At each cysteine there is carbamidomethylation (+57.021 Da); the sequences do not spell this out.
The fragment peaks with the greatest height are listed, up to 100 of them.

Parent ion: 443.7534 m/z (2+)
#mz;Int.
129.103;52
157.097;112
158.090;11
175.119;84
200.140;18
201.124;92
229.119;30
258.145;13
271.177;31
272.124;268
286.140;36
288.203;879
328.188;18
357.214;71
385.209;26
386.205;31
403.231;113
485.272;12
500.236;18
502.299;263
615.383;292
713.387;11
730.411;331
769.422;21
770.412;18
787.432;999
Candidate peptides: {"VGDIVDIR": "near certain"}
Modifications: none | Elemental formula: C38H67N11O13 | Calculated monoisotopic mass: 885.4920 Da | Error: +0.3 ppm | Intensity explained: 99% | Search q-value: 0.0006 | Residues whose order the peaks leave open: none
Peak labels:
mz,ion
129.103,a2
157.097,b2
158.090,y1-NH3
175.119,y1
201.124,internal DI-CO
229.119,internal DI
271.177,y2-NH3
272.124,b3
286.140,internal GDI
288.203,y2
328.188,internal DIV
357.214,a4
385.209,b4
386.205,y3-NH3
403.231,y3
485.272,y4-NH3
502.299,y4
615.383,y5
713.387,y6-NH3
730.411,y6
769.422,y7-H2O
770.412,y7-NH3
787.432,y7

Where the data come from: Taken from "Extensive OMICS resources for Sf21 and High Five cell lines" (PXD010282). Organisms in this study: Spodoptera frugiperda and Trichoplusia ni. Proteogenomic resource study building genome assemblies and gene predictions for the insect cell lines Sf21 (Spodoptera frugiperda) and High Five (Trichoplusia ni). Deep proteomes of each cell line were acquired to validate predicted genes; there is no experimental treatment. Recorded for this sample: strain: High Five; material: cells; extract: tryptic peptides, high pH reversed-phase prefractionated; method: MaxQuant Andromeda peak list, HCD FTMS. Enzymatic digestion was performed using trypsin. Where isotope peaks gave a fragment's charge, it was converted to its singly charged m/z.